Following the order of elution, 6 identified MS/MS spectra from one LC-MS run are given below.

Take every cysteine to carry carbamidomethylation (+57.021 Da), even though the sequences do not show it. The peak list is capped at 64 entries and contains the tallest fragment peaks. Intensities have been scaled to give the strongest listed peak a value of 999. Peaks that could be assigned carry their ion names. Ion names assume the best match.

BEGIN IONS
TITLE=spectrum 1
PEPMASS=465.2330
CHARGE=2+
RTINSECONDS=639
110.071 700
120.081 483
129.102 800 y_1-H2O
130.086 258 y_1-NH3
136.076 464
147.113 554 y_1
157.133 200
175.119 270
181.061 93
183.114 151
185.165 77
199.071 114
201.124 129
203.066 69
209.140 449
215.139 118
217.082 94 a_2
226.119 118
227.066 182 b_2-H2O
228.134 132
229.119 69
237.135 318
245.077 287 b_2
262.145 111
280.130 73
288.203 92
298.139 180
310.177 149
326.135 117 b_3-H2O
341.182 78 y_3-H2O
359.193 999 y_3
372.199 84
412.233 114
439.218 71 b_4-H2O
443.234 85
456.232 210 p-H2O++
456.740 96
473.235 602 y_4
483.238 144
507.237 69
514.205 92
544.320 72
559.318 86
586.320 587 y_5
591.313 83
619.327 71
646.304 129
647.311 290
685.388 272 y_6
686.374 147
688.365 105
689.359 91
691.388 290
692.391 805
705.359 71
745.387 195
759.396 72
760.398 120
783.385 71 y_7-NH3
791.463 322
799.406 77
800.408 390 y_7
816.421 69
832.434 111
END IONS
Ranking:
#1 EDVLNPDK: 0.99
Modifications: none; Molecular formula: C39H64N10O16; Intensity explained: 40%; Bonds covered: 6 of 7

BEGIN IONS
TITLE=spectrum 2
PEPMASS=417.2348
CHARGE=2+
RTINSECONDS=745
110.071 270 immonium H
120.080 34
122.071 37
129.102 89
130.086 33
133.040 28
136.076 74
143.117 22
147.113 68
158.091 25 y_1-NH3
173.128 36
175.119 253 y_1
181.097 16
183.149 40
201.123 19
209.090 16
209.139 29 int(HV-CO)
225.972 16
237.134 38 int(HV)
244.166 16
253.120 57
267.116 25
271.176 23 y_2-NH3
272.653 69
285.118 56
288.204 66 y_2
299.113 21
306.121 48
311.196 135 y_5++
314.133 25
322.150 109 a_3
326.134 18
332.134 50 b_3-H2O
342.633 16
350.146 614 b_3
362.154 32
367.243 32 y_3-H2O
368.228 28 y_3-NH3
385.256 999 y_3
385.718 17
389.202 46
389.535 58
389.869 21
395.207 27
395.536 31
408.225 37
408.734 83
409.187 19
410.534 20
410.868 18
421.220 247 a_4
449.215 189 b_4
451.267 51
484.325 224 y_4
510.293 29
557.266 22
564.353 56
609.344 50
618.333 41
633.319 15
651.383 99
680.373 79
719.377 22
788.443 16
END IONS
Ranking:
#1 (pyro)-QTHVPLR: 0.99
Modifications: cyclisation to pyroglutamate on the N-terminus; Molecular formula: C37H60N12O10; Intensity explained: 65%; Bonds covered: 5 of 6

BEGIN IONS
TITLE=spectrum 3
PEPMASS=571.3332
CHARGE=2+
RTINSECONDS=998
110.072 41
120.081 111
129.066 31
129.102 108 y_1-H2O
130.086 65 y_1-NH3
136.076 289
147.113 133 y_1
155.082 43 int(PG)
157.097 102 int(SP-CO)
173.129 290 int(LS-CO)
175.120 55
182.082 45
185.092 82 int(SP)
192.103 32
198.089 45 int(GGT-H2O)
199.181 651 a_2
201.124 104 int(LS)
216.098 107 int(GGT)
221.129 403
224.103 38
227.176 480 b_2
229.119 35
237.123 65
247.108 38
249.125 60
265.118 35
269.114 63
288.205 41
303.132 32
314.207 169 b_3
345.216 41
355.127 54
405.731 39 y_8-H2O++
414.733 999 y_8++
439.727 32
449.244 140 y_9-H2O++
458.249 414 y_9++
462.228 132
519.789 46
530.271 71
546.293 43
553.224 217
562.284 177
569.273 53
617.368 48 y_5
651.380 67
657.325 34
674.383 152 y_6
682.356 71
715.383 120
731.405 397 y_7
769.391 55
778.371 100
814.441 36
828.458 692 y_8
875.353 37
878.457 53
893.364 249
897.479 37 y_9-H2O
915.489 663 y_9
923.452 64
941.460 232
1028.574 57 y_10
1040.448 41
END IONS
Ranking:
#1 LLSPGGTQQIK: 0.99
Modifications: none; Molecular formula: C50H88N14O16; Intensity explained: 64%; Bonds covered: 7 of 10; From protein: Gap junction protein (gja13.1, A0A2U9CUK9)

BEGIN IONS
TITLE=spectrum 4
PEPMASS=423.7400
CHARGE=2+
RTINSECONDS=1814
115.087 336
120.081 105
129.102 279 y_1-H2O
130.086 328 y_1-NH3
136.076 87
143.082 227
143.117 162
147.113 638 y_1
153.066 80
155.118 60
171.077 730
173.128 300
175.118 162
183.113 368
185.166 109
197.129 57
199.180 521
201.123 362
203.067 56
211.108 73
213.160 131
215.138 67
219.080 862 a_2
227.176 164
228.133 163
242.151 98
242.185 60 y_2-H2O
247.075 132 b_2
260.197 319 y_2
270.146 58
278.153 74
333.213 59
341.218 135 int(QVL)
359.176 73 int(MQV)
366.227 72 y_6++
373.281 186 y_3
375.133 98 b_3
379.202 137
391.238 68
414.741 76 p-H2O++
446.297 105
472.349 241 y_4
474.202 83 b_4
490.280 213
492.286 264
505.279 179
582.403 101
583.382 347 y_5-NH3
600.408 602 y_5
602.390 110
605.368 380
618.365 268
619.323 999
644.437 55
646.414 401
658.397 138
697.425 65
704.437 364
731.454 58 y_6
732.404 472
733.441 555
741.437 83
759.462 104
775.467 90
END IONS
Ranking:
#1 DMQVLIK: 0.99
Modifications: none; Molecular formula: C37H67N9O11S; Intensity explained: 32%; Bonds covered: 6 of 6
Further peaks fit a co-eluting peptide: LSSLLSVK/2 at m/z 423.77, with 201.123 b_2; 333.213 y_3; 446.297 y_4; 646.414 y_6; 733.441 y_7

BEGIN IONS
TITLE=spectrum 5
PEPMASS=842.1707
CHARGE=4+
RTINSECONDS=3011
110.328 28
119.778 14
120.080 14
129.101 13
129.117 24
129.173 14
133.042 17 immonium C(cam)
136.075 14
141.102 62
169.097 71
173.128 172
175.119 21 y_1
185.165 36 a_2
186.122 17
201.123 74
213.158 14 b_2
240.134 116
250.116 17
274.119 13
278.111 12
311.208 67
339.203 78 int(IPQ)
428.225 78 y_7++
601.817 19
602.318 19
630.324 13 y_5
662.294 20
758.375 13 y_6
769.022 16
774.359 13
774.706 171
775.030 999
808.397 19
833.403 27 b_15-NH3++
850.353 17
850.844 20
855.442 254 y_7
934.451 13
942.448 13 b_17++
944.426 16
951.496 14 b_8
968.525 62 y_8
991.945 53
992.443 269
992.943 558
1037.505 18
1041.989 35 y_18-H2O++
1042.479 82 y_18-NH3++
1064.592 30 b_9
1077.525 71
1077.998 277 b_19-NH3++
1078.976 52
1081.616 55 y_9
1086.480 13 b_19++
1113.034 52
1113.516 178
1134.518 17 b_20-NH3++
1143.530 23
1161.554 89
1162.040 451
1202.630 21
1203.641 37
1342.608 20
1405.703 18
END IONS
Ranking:
#1 VICILNHTISNTSDNNSCQIIIPQNQVNR: 0.90
Modifications: only the fixed ones; Molecular formula: C139H233N45O48S2; Intensity explained: 22%; Bonds covered: 11 of 28; From protein: Rab GDP dissociation inhibitor (LOC118300425, A0A8D3C1X4)

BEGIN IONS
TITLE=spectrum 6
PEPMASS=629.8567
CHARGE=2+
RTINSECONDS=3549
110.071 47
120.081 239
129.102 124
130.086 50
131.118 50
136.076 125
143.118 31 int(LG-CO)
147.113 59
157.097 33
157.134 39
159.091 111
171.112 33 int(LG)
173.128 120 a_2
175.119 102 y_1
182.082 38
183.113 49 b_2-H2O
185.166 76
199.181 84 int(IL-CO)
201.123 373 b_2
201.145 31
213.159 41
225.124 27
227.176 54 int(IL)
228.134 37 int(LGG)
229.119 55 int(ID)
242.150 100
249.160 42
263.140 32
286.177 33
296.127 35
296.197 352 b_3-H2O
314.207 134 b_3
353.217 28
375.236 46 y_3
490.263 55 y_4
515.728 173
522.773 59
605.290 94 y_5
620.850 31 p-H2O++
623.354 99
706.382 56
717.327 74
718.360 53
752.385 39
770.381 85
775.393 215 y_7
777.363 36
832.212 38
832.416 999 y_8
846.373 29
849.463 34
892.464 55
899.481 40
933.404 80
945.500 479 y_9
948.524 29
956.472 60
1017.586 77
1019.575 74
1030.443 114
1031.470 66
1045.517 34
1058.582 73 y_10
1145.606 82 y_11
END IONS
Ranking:
#1 LSILGGIDDLSR: 0.99
Modifications: none; Molecular formula: C54H95N15O19; Intensity explained: 56%; Bonds covered: 9 of 11

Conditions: The specimen is from Scophthalmus maximus. Experimental condition: material: liver lipid droplets; time: 48 hours post-injection; treatment: PBS injection (control). Cleaved with trypsin. MS2 spectra: HCD, acquired on Q Exactive HF.